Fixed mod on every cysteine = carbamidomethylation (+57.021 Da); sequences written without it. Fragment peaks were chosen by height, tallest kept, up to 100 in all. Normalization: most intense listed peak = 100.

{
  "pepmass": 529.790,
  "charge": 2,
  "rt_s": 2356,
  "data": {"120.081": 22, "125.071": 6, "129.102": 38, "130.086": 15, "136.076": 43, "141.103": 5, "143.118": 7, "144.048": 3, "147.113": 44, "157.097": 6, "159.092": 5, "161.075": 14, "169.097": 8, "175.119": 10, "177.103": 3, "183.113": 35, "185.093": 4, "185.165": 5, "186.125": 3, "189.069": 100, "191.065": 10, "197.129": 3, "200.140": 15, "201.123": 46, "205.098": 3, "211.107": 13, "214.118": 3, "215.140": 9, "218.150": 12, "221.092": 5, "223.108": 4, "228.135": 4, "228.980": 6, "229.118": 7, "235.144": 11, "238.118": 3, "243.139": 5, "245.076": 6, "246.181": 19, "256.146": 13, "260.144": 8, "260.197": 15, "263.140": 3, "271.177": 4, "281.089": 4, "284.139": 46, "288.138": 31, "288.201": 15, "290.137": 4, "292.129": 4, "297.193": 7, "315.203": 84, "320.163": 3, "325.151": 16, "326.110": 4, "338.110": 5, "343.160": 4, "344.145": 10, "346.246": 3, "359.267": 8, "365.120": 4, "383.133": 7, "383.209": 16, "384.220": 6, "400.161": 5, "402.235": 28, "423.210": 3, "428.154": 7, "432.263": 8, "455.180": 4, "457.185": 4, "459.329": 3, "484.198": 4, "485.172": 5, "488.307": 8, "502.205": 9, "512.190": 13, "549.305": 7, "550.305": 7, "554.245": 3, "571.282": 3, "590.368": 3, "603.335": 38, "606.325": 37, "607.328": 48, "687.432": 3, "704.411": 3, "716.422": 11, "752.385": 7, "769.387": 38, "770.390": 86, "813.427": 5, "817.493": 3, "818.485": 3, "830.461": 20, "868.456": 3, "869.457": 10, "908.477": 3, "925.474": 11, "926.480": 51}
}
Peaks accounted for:
m/z 129.10: y1-H2O
m/z 130.09: y1-NH3
m/z 147.11: y1
m/z 201.12: a2
m/z 211.11: b2-H2O
m/z 229.12: b2
m/z 260.20: y2
m/z 325.15: b3-H2O
m/z 343.16: b3
m/z 359.27: y3
m/z 488.31: y4
m/z 554.25: b5-NH3
m/z 603.34: y5
m/z 716.42: y6
m/z 813.43: y7-NH3
m/z 830.46: y7
Call: EVNIDEVLK
Certainty: 0.99
Mods: none | Chemical formula: C46H79N11O17 | Monoisotopic mass: 1057.5655 Da | Matched intensity: 21% | Neutral mass: 1057.565 Da
Apparently also in the isolation window: MGVYGFSPAK, charge 2, m/z 528.76; its peaks: b2 189.07, y2 218.15, b3 288.14, y3 315.20, y4 402.24, y5 549.31, y6 606.33, y7 769.39, y8 868.46, y9 925.47

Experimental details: Peptides were produced with trypsin as the protease. The instrument in this experiment was Orbitrap Exploris 480; ions were fragmented by HCD.